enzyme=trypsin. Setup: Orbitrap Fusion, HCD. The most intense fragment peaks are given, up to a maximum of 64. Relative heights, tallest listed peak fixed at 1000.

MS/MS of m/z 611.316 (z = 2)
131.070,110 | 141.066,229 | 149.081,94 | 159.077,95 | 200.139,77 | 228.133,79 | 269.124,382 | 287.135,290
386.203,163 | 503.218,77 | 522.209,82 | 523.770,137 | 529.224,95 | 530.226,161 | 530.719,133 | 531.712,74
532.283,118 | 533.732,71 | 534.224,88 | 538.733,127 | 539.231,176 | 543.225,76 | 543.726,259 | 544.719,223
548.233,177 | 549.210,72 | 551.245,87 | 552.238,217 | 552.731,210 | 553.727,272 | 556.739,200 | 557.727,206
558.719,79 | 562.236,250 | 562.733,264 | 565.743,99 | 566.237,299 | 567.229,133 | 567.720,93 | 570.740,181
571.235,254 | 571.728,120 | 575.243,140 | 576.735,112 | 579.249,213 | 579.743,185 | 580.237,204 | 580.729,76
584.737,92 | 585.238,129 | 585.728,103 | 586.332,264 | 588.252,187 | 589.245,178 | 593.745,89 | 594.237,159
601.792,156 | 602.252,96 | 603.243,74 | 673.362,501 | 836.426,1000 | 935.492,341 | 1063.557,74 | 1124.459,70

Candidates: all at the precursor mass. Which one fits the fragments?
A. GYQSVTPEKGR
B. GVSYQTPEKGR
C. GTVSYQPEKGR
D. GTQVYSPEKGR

Final answer: D, GTQVYSPEKGR. Matches among the b and y ions: 1 for A, 1 for B, 4 for C and 9 for D.

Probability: 99%
Identified fragments:
586.332	y(5)
673.362	y(6)
836.426	y(7)
935.492	y(8)
1063.557	y(9)
532.283	y(9)++
159.077	b(2)
287.135	b(3)
386.203	b(4)
523.770	y(9)-NH3++
141.066	b(2)-H2O
269.124	b(3)-H2O